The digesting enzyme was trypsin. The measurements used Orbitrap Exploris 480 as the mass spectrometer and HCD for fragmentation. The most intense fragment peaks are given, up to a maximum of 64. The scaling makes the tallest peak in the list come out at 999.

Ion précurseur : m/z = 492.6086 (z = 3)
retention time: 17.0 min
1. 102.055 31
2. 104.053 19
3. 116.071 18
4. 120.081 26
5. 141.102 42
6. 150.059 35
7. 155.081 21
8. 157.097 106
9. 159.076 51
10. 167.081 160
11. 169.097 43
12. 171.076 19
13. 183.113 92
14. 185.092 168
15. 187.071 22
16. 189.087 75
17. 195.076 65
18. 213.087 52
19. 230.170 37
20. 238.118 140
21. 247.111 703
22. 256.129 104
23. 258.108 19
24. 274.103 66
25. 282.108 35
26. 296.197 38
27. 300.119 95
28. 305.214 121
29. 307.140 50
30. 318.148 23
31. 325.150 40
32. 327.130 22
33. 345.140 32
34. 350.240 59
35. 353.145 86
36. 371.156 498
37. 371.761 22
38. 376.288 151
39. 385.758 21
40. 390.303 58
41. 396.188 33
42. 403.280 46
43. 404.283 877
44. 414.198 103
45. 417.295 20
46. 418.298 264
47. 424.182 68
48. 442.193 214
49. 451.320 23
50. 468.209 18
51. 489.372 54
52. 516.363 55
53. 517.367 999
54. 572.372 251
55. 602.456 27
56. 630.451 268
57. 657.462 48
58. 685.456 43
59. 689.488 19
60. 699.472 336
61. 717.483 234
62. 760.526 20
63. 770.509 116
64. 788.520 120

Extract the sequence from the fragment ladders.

The uncharged mass of the precursor at m/z 492.6086 (3+) is 1474.804 Da.

y series, read from the C-terminus, beginning at water plus a proton (19.018):
y1 150.059: +131.041 = M
y2 247.111: +97.052 = P
y3 318.148: +71.037 = A
Delta (MH+ - last y): 1157.66 = an unassigned stretch

Starting from a proton (1.007), the b series reads from the N-terminus:
b1 404.283: +403.276 = V with the terminal +304.21
b2 517.367: +113.084 = L/I
b3 630.451: +113.084 = L/I
b4 717.483: +87.032 = S
b5 788.520: +71.037 = A

Joining the ladders at b 788.520 and y 318.148: 370.15 = an unassigned stretch

The steps fix (+304.21)-VLLSA[370.15]APM, where a mass stands for residues that they leave open. I and L are not distinguished.

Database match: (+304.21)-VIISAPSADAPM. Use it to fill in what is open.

PSAD weighs 370.149, for the gap of 370.15.
Its calculated mass is 1474.803 Da, and the precursor gives 1474.804.

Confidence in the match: firm
Ions assigned: 150.059 y1, 247.111 y2, 318.148 y3, 404.283 b1, 517.367 b2, 630.451 b3, 717.483 b4, 788.520 b5, 699.472 b4-H2O, 770.509 b5-H2O, 376.288 a1, 489.372 a2, 602.456 a3, 689.488 a4, 760.526 a5, 141.102 AP-CO internal, 157.097 PS-CO internal, 159.076 SA internal, 167.081 PS-H2O internal, 169.097 AP internal, 185.092 PS internal, 187.071 AD internal, 238.118 SAP-H2O internal, 256.129 SAP internal, 258.108 ADA internal, 274.103 SAD internal, 345.140 SADA internal, 371.156 PSAD internal, 442.193 PSADA internal, 104.053 M immonium, 305.214 whole tag